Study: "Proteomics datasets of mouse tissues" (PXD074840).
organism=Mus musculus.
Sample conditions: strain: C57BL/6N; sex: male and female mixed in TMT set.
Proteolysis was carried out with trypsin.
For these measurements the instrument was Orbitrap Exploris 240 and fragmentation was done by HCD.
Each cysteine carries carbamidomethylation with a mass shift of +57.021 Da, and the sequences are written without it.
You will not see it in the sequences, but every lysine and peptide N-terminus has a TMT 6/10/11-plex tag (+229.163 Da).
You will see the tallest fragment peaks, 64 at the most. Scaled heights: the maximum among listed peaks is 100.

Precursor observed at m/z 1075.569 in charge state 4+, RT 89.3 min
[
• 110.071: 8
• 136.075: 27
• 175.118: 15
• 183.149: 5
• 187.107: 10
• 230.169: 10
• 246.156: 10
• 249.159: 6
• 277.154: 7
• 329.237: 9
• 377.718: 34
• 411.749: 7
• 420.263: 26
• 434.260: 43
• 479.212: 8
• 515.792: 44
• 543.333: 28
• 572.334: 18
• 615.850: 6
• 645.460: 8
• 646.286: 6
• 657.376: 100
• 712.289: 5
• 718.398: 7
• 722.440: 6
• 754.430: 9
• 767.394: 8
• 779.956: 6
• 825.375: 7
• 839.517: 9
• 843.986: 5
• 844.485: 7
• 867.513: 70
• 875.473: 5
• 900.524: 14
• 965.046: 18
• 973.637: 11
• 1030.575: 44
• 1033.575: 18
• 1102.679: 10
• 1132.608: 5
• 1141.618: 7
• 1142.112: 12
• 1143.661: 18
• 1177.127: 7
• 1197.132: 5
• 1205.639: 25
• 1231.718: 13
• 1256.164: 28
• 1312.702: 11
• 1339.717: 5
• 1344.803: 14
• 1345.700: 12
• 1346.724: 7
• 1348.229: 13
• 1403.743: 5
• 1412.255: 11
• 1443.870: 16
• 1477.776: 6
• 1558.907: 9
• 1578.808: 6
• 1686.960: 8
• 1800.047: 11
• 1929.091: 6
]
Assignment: VVDNPIYLSDMGAALTGAESHELQDVLEETNILKR (very strong)
PTMs: only the fixed ones
Backbone bonds with an ion: 28 of 34
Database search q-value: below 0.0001
Taxon: Mus musculus
Neutral mass: 4298.247 Da
Residues whose order the peaks leave open: V2-D3, S9-D10, G12-A13, T30-I32, L33-K34
Fragment annotation:
110.071: imm. H
136.075: imm. Y
175.118: y1
230.169: cleaved tag
249.159: internal-IY-28
277.154: internal-IY
329.237: b1
479.212: internal-YLSD
543.333: b3
645.460: y3
657.376: b4
718.398: y16(3+)
722.440: y10(2+)
754.430: b5
779.956: y11(2+)
839.517: a6
843.986: y12(2+)
844.485: y12(2+) isotope
867.513: b6
875.473: y21(3+)
900.524: y13(2+)
965.046: y14(2+)
973.637: y6
1030.575: b7
1033.575: y15(2+)
1102.679: y7
1132.608: y17-18(2+)
1141.618: y17(2+)
1142.112: y17(2+) isotope
1143.661: b8
1177.127: y18(2+)
1197.132: y19-17(2+)
1205.639: y19(2+)
1231.718: y8
1256.164: y20(2+)
1312.702: y21(2+)
1339.717: y22-17(2+)
1344.803: y9
1348.229: y22(2+)
1403.743: y24-17(2+)
1412.255: y24(2+)
1443.870: y10
1477.776: y25(2+)
1558.907: y11
1578.808: y27(2+)
1686.960: y12
1800.047: y13
1929.091: y14